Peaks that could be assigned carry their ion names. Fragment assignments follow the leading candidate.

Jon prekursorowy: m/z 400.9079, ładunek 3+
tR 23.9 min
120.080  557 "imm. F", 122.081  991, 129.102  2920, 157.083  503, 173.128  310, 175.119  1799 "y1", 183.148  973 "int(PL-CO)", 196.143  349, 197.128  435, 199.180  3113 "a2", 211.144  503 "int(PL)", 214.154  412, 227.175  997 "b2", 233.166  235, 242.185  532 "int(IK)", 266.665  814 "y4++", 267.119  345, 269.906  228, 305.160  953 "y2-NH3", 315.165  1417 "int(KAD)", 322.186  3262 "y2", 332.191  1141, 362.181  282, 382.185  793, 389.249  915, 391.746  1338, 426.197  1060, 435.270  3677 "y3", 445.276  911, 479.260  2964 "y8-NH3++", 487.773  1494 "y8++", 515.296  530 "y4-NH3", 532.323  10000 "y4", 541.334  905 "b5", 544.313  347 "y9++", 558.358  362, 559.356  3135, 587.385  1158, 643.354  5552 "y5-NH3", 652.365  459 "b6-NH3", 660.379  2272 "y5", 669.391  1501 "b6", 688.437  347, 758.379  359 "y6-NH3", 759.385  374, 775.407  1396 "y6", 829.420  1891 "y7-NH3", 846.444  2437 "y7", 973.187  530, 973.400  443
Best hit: LIKADQPLFR
Match confidence: secure
Alternative assignments: none
Modified residues: none
Calculated mass: 1199.7026 Da
Share of listed intensity explained: 72%
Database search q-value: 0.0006
Taxon: Spironucleus salmonicida
Observed mass: 1199.702 Da
Stretches of unproven order: none

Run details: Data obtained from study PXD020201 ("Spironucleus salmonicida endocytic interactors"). Sample source (organism): Spironucleus salmonicida. Experimental condition: extract: native anti-HA co-immunoprecipitation eluate. Proteolytic enzyme: trypsin. Recorded on Orbitrap Fusion Lumos.